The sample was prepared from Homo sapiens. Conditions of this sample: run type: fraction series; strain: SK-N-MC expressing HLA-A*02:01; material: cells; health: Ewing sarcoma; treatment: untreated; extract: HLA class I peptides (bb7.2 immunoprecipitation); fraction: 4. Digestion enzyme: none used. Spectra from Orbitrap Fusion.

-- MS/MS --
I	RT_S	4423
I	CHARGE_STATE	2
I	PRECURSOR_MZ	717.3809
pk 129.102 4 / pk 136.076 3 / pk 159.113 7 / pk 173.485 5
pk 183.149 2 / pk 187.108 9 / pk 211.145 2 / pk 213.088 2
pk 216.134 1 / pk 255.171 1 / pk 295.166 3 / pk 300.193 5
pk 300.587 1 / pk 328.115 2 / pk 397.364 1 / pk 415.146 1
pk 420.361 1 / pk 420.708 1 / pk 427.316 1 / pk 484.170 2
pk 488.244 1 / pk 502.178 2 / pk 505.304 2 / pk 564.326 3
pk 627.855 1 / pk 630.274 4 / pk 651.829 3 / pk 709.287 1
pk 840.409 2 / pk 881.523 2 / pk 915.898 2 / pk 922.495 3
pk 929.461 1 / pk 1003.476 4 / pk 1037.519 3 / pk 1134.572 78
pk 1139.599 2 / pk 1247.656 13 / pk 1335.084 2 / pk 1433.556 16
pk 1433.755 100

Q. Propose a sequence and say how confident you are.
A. {"SVIPDDSSKPLYL": 0.99}

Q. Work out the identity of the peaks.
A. 136.076 [imm. Y], 159.113 [a2], 183.149 [internal IP-CO], 187.108 [b2], 211.145 [internal IP], 213.088 [internal PD], 216.134 [internal SK], 295.166 [y2], 300.193 [b3], 328.115 [internal PDD], 415.146 [internal PDDS], 502.178 [internal PDDSS], 505.304 [y4], 630.274 [internal PDDSSK], 651.829 [b12^2], 922.495 [y8], 929.461 [b9], 1037.519 [y9], 1134.572 [y10], 1139.599 [b11], 1247.656 [y11], 1433.755 [prec]

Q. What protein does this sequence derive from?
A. DNA (cytosine-5)-methyltransferase 1 (DNMT1, P26358), residues 764 to 776.